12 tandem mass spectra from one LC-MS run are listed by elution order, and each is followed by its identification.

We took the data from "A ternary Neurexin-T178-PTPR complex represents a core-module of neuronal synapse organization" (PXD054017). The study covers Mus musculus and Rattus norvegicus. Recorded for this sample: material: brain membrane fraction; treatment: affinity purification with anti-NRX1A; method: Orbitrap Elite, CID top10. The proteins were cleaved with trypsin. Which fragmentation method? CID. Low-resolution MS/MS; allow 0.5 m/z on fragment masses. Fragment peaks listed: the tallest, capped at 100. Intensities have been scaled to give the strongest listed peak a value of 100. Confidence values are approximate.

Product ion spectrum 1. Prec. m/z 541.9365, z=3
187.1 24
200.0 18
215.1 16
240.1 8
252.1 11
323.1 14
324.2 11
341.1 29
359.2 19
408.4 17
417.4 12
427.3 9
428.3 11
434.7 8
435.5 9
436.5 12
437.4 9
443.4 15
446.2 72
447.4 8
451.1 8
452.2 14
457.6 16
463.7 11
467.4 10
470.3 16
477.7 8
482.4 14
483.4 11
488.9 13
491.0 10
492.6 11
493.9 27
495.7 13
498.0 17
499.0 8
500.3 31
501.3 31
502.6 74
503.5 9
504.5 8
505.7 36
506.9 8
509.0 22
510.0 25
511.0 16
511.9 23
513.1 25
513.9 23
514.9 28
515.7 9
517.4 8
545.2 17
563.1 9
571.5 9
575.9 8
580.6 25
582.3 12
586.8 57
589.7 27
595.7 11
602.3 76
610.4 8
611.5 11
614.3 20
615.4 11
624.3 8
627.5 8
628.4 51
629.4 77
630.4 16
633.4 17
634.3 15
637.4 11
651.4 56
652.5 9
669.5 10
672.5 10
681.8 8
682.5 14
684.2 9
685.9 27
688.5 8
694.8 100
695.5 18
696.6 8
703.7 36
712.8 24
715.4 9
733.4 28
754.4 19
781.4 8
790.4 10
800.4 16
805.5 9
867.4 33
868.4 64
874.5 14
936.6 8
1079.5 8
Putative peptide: AQSPSYVTSTGVSPSR
Chance of being right: 0.99
Alternative assignments: -
Mods: none
Chemical formula: C68H110N20O26
Measured neutral mass: 1622.788 Da
Residues whose order the peaks leave open: A1-Q2, P4-Y6, P14-R16
Assigned peaks: 200.0 = b2, 359.2 = y3, 446.2 = y4, 447.4 = y4 iso1, 495.7 = y10^2+, 511.9 = b10^2+, 545.2 = y5, 602.3 = y6, 633.4 = b13^2+, 669.5 = y13^2+, 703.7 = y7, 715.4 = b7-H2O, 733.4 = b7, 790.4 = y8, 1079.5 = b11

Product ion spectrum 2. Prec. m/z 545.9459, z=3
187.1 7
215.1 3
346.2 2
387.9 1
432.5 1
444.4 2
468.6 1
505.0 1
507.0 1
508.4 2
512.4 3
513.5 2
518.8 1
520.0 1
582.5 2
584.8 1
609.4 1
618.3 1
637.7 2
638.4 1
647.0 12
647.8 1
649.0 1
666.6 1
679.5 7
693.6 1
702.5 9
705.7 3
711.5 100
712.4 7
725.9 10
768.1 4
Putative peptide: TLEEM(+15.99)ELRIETQK
Chance of being right: 0.99
Alternative assignments: -
Mods: oxidation on M5
Chemical formula: C68H118N18O26S
Measured neutral mass: 1634.816 Da
Residues whose order the peaks leave open: M5-E6, L7-K13
Assigned peaks: 187.1 = a2, 215.1 = b2, 444.4 = y7^2+, 512.4 = y12^3+, 582.5 = y9^2+, 647.0 = y10^2+, 702.5 = y11-H2O^2+, 711.5 = y11^2+, 768.1 = y12^2+

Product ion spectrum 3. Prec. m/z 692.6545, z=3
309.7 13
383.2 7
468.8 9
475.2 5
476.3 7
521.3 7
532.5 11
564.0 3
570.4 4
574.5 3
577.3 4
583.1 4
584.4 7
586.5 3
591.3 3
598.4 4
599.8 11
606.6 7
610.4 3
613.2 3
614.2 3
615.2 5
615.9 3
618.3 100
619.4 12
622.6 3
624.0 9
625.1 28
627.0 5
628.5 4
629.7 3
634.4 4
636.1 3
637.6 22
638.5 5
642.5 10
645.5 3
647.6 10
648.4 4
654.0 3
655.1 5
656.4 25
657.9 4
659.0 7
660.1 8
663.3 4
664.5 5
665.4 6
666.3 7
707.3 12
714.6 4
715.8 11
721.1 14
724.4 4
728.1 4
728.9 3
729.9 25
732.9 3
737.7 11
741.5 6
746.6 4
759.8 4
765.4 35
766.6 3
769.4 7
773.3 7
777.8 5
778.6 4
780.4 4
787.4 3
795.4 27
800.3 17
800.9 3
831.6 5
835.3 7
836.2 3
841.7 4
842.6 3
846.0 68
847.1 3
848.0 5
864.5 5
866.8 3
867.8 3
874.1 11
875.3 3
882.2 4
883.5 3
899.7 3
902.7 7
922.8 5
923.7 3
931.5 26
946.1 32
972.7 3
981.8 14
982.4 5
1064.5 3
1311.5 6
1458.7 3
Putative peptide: ITDFGM(+15.99)C(+57.02)KENVFPGSTTR
Chance of being right: 0.99
Alternative assignments: -
Mods: oxidation on M6 and carbamidomethylation on C7
Chemical formula: C88H138N24O30S2
Measured neutral mass: 2074.942 Da
Residues whose order the peaks leave open: G5-N10, G14-R18
Assigned peaks: 309.7 = y6^2+, 521.3 = y5, 618.3 = y6, 619.4 = y6 iso1, 656.4 = b11^2+, 663.3 = b6-H2O, 729.9 = b12^2+, 765.4 = y7, 766.6 = y7 iso1, 800.3 = y14^2+, 864.5 = y8, 874.1 = y15^2+, 931.5 = y16^2+, 981.8 = y17^2+, 1311.5 = b11, 1458.7 = b12

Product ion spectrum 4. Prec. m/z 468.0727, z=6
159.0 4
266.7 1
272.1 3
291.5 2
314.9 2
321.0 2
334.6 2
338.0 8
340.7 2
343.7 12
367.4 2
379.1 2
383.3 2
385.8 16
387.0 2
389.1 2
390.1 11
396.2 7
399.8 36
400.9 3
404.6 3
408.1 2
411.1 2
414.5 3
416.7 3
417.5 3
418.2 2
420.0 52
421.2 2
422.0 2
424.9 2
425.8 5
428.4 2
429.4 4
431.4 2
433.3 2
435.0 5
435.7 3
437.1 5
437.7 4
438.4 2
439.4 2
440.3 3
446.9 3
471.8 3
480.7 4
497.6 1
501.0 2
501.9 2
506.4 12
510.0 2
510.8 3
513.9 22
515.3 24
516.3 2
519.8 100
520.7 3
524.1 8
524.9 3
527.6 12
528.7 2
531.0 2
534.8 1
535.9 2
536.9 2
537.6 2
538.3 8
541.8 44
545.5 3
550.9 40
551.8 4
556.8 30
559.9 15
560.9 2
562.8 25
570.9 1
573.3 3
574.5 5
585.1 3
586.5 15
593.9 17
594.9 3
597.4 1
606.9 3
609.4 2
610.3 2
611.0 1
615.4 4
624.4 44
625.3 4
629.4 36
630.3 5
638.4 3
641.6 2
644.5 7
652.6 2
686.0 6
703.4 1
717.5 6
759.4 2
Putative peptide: VAAHAAHSQSSAEWIAC(+57.02)LDKRPLER
Chance of being right: 0.99
Alternative assignments: -
Mods: carbamidomethylation on C17
Chemical formula: C120H191N39O37S
Measured neutral mass: 2802.393 Da
Residues whose order the peaks leave open: V1-S11, W14-I15, C17-D19, K20-R25
Assigned peaks: 159.0 = immonium W, 399.8 = y6^2+, 513.9 = y8^2+ or y12-H2O^3+, 519.8 = y12^3+, 550.9 = b12-H2O^2+, 559.9 = b12^2+, 562.8 = y13^3+, 586.5 = y14^3+, 593.9 = y9^2+, 624.4 = b13^2+, 629.4 = y10^2+

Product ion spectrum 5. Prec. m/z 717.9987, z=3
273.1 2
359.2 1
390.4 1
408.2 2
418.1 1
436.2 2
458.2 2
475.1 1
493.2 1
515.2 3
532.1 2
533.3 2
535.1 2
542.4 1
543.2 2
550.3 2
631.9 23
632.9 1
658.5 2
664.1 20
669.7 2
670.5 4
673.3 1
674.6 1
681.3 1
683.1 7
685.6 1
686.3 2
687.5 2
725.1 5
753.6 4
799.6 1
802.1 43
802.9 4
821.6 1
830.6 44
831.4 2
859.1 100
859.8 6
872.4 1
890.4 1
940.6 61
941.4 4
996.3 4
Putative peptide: GSQYGGPGWPVYGEEEAGRR
Chance of being right: 0.90
Alternative assignments: -
Mods: none
Chemical formula: C94H134N28O31
Measured neutral mass: 2150.974 Da
Residues whose order the peaks leave open: G1-Q3, P10-R20
Assigned peaks: 408.2 = a4, 436.2 = b4, 532.1 = b6-H2O, 631.9 = y11^2+, 664.1 = y18-H2O^3+, 725.1 = y12^2+, 753.6 = y13^2+, 802.1 = y14^2+, 830.6 = y15^2+, 859.1 = y16^2+, 940.6 = y17^2+

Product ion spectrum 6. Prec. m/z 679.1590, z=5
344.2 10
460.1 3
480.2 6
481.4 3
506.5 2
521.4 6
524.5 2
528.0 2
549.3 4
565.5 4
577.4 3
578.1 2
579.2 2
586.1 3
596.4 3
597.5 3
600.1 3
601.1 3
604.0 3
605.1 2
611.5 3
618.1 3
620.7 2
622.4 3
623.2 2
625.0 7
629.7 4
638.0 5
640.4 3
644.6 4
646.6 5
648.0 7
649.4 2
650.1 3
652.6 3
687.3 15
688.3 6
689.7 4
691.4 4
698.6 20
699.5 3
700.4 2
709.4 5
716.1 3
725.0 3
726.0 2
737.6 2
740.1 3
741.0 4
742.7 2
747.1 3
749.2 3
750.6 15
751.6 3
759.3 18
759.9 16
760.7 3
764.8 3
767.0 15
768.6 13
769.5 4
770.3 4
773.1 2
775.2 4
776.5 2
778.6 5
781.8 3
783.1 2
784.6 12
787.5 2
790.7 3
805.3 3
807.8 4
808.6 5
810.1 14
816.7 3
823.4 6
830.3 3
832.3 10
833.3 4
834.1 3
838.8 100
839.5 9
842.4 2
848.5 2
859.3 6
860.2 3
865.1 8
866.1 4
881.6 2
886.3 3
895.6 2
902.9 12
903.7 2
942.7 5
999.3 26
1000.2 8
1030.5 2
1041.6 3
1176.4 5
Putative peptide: RLNNLSPASHLASSSPPPGLPSGLPSGLPSGSPSR
Chance of being right: 0.90
Alternative assignments: -
Mods: none
Chemical formula: C146H239N45O48
Measured neutral mass: 3390.759 Da
Residues whose order the peaks leave open: R1-S15, P18-L20, P21-L24, P25-L28, P29-R35
Assigned peaks: 344.2 = y7^2+, 687.3 = y7, 688.3 = y7 iso1, 698.6 = y15^2+ or b6, 768.6 = b15^2+, 784.6 = b24^3+, 832.3 = y18^2+, 839.5 = y9-H2O, 902.9 = b28^3+, 999.3 = b20^2+

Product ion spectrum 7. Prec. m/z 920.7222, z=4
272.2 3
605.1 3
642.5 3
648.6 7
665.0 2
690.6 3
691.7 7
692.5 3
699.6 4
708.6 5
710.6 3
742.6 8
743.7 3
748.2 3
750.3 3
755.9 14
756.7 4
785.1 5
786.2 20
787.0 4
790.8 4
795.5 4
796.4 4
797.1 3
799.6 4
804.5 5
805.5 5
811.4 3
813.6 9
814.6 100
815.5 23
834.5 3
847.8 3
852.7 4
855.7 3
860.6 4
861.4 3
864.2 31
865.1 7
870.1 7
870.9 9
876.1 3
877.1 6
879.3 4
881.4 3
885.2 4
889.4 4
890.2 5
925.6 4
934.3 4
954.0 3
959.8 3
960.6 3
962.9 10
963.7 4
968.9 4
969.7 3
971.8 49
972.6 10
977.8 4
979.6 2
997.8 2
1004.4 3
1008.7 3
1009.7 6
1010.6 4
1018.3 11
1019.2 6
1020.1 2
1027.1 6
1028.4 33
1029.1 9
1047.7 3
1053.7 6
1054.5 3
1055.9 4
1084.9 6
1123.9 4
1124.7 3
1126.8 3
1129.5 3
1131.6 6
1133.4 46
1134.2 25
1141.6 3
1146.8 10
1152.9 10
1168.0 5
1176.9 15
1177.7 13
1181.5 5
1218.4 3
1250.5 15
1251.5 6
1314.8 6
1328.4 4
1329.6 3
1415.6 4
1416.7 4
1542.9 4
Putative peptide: SHPSLSTTNQQM(+15.99)SPIIQSVGSTSSSPALLGIREPR
Chance of being right: 0.99
Alternative assignments: -
Mods: oxidation on M12
Chemical formula: C154H259N47O55S
Measured neutral mass: 3678.860 Da
Residues whose order the peaks leave open: S1-H2, P3-T8, N9-Q11, P14-I15, Q17-S18, T22-E33, P34-R35
Assigned peaks: 272.2 = y2, 742.6 = y14^2+, 755.9 = y22^3+, 786.2 = y15^2+, 811.4 = b8, 813.6 = b15^2+, 814.6 = y16^2+, 864.2 = y17^2+, 870.9 = y25-H2O^3+ or y25-NH3^3+, 962.9 = y19-H2O^2+ or y19-NH3^2+, 971.8 = y19^2+, 1018.3 = b19-H2O^2+ or b19-NH3^2+, 1027.1 = b19^2+, 1028.4 = y20^2+, 1133.4 = y22^2+, 1146.8 = y33-H2O^3+, 1152.9 = y33^3+, 1176.9 = y23^2+, 1181.5 = b11, 1250.5 = y24^2+, 1415.6 = b13, 1416.7 = b13 iso1

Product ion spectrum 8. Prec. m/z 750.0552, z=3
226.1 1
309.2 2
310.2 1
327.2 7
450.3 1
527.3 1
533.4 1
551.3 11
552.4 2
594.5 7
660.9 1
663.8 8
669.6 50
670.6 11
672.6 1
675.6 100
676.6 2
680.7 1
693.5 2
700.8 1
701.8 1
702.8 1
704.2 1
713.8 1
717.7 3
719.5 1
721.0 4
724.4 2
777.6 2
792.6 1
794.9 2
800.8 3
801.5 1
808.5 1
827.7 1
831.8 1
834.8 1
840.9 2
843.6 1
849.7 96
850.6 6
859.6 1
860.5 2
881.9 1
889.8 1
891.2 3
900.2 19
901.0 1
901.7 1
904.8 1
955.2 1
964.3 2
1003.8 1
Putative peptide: (-17.03)-QLPQTPC(+57.02)TPRPLVSYSPAPR
Chance of being right: 0.90
Alternative assignments: -
Mods: cyclisation to pyroglutamate on the N-terminus and carbamidomethylation on C7
Chemical formula: C100H158N28O29S
Measured neutral mass: 2247.144 Da
Residues whose order the peaks leave open: Q1-L2, P3-Q4, T8-R20
Assigned peaks: 551.3 = b5, 552.4 = b5 iso1, 675.6 = y18^3+, 721.0 = y13^2+, 800.8 = y14^2+, 849.7 = y15^2+, 900.2 = y16^2+

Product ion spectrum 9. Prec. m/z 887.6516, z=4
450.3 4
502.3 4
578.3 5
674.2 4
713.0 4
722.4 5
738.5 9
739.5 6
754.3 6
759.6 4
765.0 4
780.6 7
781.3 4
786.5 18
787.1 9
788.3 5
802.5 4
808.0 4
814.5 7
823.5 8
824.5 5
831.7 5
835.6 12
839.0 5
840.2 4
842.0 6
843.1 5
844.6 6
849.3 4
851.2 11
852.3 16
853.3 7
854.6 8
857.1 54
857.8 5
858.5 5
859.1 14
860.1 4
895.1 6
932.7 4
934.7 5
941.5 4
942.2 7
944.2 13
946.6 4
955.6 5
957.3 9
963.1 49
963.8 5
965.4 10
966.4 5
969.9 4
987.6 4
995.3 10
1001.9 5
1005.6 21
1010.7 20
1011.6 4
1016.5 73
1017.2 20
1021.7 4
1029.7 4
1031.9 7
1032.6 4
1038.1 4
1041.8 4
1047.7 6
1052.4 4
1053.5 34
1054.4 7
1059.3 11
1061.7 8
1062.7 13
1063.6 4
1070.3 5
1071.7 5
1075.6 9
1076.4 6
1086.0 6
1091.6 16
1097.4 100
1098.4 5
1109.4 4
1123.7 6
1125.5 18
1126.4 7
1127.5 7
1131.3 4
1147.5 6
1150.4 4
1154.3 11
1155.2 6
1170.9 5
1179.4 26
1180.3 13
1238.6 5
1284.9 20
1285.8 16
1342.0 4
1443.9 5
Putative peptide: VC(+57.02)NQC(+57.02)GFNPNPHLTQVKEWLC(+57.02)LNC(+57.02)QM(+15.99)QR
Chance of being right: 0.99
Alternative assignments: -
Mods: carbamidomethylation on C2, carbamidomethylation on C5, carbamidomethylation on C21, carbamidomethylation on C24 and oxidation on M26
Chemical formula: C148H231N47O45S5
Measured neutral mass: 3546.577 Da
Residues whose order the peaks leave open: V1-Q4, G6-N8, P9-N10, P11-L13, T14-E18, M26-R28
Assigned peaks: 450.3 = y3, 502.3 = b4, 578.3 = y4, 738.5 = y5, 739.5 = y5 iso1, 786.5 = y18^3+, 852.3 = y6, 853.3 = y6 iso1, 857.1 = y20^3+, 963.1 = y23^3+, 965.4 = y7, 966.4 = y7 iso1, 1005.6 = y15^2+, 1016.5 = y24^3+, 1059.3 = b9-H2O, 1062.7 = b18^2+, 1125.5 = y8, 1126.4 = y8 iso1, 1179.4 = y18^2+, 1238.6 = y9, 1284.9 = y20^2+

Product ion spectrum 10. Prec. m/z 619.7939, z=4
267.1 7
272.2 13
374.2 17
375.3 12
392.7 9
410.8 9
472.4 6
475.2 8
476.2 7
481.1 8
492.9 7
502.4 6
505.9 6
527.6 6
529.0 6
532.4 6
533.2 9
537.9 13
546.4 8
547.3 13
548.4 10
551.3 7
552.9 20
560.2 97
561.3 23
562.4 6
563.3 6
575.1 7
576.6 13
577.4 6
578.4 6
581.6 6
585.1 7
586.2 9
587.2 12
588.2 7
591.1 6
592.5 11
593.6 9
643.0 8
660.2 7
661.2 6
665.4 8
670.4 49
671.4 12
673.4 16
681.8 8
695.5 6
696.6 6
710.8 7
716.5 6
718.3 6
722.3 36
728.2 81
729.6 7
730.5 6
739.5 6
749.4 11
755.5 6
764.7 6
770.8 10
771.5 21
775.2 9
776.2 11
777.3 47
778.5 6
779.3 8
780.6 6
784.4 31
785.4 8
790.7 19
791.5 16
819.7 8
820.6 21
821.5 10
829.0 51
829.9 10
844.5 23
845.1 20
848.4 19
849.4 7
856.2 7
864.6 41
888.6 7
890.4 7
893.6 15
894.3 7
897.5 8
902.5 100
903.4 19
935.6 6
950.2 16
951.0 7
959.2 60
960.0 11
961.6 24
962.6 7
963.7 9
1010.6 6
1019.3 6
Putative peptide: FFKQPTFC(+57.02)SHC(+57.02)TDFIWGIGK
Chance of being right: 0.99
Alternative assignments: -
Mods: carbamidomethylation on C8 and carbamidomethylation on C11
Chemical formula: C116H162N28O29S2
Measured neutral mass: 2475.146 Da
Residues whose order the peaks leave open: K3-Q4, P5-T6, S9-C11, G17-K20
Assigned peaks: 374.2 = y4, 410.8 = y7^2+, 481.1 = b11^3+, 533.2 = b4-H2O, 551.3 = b4, 560.2 = y5, 561.3 = y5 iso1, 673.4 = y6, 710.8 = y12^2+, 728.2 = y18^3+, 749.4 = b6, 771.5 = b12^2+, 777.3 = y19^3+ or b19^3+, 790.7 = y13^2+, 820.6 = y7, 821.5 = y7 iso1, 829.0 = b13^2+, 864.6 = y14^2+, 902.5 = b14^2+, 935.6 = y8, 959.2 = b15^2+, 963.7 = y16^2+

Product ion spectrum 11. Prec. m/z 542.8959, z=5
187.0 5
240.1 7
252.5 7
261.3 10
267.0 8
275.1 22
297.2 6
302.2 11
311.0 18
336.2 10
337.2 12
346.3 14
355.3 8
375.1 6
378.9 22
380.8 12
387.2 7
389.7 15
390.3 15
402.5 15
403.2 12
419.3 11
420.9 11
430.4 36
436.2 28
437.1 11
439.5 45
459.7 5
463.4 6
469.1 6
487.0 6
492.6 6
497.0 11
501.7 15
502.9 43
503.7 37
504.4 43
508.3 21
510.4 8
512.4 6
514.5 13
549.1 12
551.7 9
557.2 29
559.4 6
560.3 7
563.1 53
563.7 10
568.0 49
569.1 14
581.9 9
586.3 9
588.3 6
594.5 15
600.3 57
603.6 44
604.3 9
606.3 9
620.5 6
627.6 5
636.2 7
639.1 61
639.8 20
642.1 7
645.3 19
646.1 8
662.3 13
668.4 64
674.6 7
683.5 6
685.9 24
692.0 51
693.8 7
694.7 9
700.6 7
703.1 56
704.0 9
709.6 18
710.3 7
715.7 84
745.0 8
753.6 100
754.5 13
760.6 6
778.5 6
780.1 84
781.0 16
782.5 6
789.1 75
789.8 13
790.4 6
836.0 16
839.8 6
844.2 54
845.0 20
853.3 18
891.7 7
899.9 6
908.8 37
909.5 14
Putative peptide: KAHVLAASVEQATQNFLEKGEQIAK
Chance of being right: 0.99
Alternative assignments: -
Mods: none
Chemical formula: C119H196N34O38
Measured neutral mass: 2709.443 Da
Residues whose order the peaks leave open: K1-H3, Q14-G20, E21-K25
Assigned peaks: 275.1 = b5^2+, 311.0 = b6^2+, 337.2 = b3, 346.3 = b7^2+, 419.3 = b4-NH3, 436.2 = b4, 437.1 = b4 iso1, 439.5 = b9^2+, 502.9 = y13^3+, 568.0 = b11^2+, 588.3 = y5, 603.6 = b12^2+, 620.5 = b6, 703.1 = y12^2+, 753.6 = y13^2+, 778.5 = b8, 789.1 = y14^2+, 853.3 = y15^2+

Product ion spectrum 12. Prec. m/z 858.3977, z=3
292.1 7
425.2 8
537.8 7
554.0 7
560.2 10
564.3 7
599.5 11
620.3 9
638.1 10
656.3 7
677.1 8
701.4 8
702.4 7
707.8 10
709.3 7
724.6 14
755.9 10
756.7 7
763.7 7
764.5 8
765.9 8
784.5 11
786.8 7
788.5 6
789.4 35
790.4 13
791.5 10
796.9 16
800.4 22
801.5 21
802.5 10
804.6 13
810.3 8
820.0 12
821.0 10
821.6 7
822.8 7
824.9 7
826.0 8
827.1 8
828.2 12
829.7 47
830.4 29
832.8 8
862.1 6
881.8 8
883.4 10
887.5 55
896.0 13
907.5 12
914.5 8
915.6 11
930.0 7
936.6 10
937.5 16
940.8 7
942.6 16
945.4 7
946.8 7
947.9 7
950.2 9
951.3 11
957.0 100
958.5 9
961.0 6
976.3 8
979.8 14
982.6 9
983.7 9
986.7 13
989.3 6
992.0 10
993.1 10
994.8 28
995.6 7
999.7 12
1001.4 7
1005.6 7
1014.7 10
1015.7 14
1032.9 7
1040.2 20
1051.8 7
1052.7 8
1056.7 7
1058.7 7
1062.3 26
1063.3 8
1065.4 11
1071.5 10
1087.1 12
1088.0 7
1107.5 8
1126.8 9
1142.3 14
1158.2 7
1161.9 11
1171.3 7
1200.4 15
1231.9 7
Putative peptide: YQYFVVDPM(+15.99)AEYNM(+15.99)PEYILR
Chance of being right: 0.98
Alternative assignments: -
Mods: oxidation on M9 and oxidation on M14
Chemical formula: C119H169N25O35S2
Measured neutral mass: 2572.171 Da
Residues whose order the peaks leave open: Y1-Q2, Y3-F4, P8-M9, A10-N13, M14-E16, I18-R20
Assigned peaks: 292.1 = b2, 564.3 = y4, 701.4 = b5, 707.8 = y11^2+, 800.4 = b6, 829.7 = y13^2+, 887.5 = y14^2+, 915.6 = b7, 937.5 = y7, 986.7 = y16^2+, 1005.6 = b16^2+, 1087.1 = b17^2+